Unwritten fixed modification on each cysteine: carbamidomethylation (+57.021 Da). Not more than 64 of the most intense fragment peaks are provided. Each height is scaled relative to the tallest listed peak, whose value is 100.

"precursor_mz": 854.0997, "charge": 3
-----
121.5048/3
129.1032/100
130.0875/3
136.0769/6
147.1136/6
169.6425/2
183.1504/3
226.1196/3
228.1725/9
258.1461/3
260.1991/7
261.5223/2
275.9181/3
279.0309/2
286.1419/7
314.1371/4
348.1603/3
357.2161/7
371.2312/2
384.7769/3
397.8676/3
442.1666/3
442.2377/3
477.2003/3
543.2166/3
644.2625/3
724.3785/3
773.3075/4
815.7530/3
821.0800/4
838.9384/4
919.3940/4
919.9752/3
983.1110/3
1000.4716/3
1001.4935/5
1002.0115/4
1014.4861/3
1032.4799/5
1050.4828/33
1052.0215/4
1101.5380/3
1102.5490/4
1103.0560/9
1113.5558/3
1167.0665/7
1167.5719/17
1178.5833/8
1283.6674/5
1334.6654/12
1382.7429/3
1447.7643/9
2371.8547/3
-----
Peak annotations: y1 +K = 147.1136, y2 +L = 260.1991, y9 = 1050.4828, y10 +K = 1178.5833, y12 +GV = 1334.6654, y13 +L = 1447.7643, y13 2+ = 724.3785, y16 2+ +YDI = 919.9752, y17 2+ +Y = 1001.4935, y18 2+ +T = 1052.0215, y19 2+ +T = 1102.5490, y20 2+ +E = 1167.0665, y21 3+ +K = 821.0800, b2 +VK = 228.1725, b3 +E = 357.2161, b8 = 1000.4716, b9 +I = 1113.5558, b11 +LG = 1283.6674, b12 +V = 1382.7429, y1-H2O = 129.1032, y1-NH3 = 130.0875, y3-H2O = 371.2312, y9-H2O = 1032.4799, internal KE = 258.1461, internal YYD = 442.1666, internal TYYD = 543.2166, Imm-Y = 136.0769, y19 2+ 13C = 1103.0560, y20 2+ 13C = 1167.5719
Match: VKETTYYDILGVKPTCTSDELK (prob. 0.99)
Molecular formula: C113H182N26O39S
Error: -0.2 ppm
Share of listed intensity explained: 79%
Backbone bonds with an ion: 14 of 21
Protein's organism: Trichoplusia ni
Order not fixed by the main ion series: Y7-D8, P14-E20

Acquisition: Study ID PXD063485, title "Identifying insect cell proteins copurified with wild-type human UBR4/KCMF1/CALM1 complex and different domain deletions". The origin of the sample is Trichoplusia ni. The sample: strain: High Five cells; material: purified recombinant human UBR4/KCMF1/CALM1 complex with copurified insect proteins; extract: HisTrap affinity and size-exclusion purification. enzyme=trypsin. Fragmentation was carried out by HCD, with Orbitrap Exploris 480 as the instrument.